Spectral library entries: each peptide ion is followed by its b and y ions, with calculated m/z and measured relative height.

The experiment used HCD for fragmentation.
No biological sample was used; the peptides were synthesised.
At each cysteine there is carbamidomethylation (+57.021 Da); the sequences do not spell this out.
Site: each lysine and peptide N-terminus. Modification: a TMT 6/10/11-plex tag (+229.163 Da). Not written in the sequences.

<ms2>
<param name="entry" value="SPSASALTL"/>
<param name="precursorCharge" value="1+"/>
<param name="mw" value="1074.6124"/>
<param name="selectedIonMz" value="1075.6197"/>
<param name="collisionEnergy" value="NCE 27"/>
<ions>
  <Peak x="233.150" h="1" label="y2"/>
  <Peak x="317.202" h="35" label="b1"/>
  <Peak x="501.287" h="10" label="b3"/>
  <Peak x="572.324" h="28" label="b4"/>
  <Peak x="659.356" h="29" label="b5"/>
  <Peak x="730.393" h="59" label="b6"/>
  <Peak x="759.425" h="41" label="y8"/>
  <Peak x="843.477" h="100" label="b7"/>
  <Peak x="944.525" h="72" label="b8"/>
</ions>
</ms2>

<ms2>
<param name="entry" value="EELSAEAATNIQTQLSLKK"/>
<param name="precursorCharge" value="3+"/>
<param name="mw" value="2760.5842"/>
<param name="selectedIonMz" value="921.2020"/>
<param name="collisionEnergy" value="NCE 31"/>
<ions>
  <Peak x="359.213" h="29" label="b1"/>
  <Peak x="367.270" h="10" label="y2++"/>
  <Peak x="376.276" h="63" label="y1"/>
  <Peak x="423.812" h="8" label="y3++"/>
  <Peak x="467.328" h="30" label="y4++"/>
  <Peak x="488.255" h="45" label="b2"/>
  <Peak x="523.871" h="20" label="y5++"/>
  <Peak x="587.900" h="26" label="y6++"/>
  <Peak x="601.339" h="37" label="b3"/>
  <Peak x="638.424" h="48" label="y7++"/>
  <Peak x="688.371" h="29" label="b4"/>
  <Peak x="702.453" h="38" label="y8++"/>
  <Peak x="733.534" h="39" label="y2"/>
  <Peak x="758.995" h="25" label="y9++"/>
  <Peak x="759.409" h="24" label="b5"/>
  <Peak x="816.016" h="27" label="y10++"/>
  <Peak x="846.618" h="30" label="y3"/>
  <Peak x="866.540" h="35" label="y11++"/>
  <Peak x="888.451" h="78" label="b6"/>
  <Peak x="933.650" h="100" label="y4"/>
  <Peak x="937.577" h="53" label="y13++"/>
  <Peak x="959.488" h="62" label="b7"/>
  <Peak x="1002.099" h="27" label="y14++"/>
  <Peak x="1030.525" h="59" label="b8"/>
  <Peak x="1037.617" h="23" label="y15++"/>
  <Peak x="1046.734" h="53" label="y5"/>
  <Peak x="1081.133" h="48" label="y16++"/>
  <Peak x="1131.573" h="39" label="b9"/>
  <Peak x="1137.675" h="30" label="y17++"/>
  <Peak x="1174.792" h="42" label="y6"/>
  <Peak x="1193.665" h="52" label="b18++"/>
  <Peak x="1202.197" h="27" label="y18++"/>
  <Peak x="1245.616" h="50" label="b10"/>
  <Peak x="1275.840" h="67" label="y7"/>
  <Peak x="1358.700" h="46" label="b11"/>
  <Peak x="1403.899" h="51" label="y8"/>
  <Peak x="1516.983" h="6" label="y9"/>
  <Peak x="1587.806" h="4" label="b13"/>
  <Peak x="1631.026" h="7" label="y10"/>
  <Peak x="1732.073" h="5" label="y11"/>
  <Peak x="1828.949" h="5" label="b15"/>
</ions>
</ms2>

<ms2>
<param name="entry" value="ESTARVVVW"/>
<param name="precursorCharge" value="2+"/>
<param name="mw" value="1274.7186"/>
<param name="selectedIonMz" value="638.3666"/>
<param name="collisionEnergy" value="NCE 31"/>
<ions>
  <Peak x="205.097" h="25" label="y1"/>
  <Peak x="304.166" h="18" label="y2"/>
  <Peak x="359.213" h="21" label="b1"/>
  <Peak x="387.719" h="26" label="b5++"/>
  <Peak x="437.253" h="11" label="b6++"/>
  <Peak x="446.245" h="5" label="b2"/>
  <Peak x="486.787" h="54" label="b7++"/>
  <Peak x="536.322" h="100" label="b8++"/>
  <Peak x="547.292" h="7" label="b3"/>
  <Peak x="618.330" h="7" label="b4"/>
  <Peak x="729.441" h="8" label="y6"/>
  <Peak x="830.488" h="9" label="y7"/>
  <Peak x="873.499" h="5" label="b6"/>
  <Peak x="917.520" h="39" label="y8"/>
  <Peak x="972.568" h="11" label="b7"/>
  <Peak x="1071.636" h="12" label="b8"/>
</ions>
</ms2>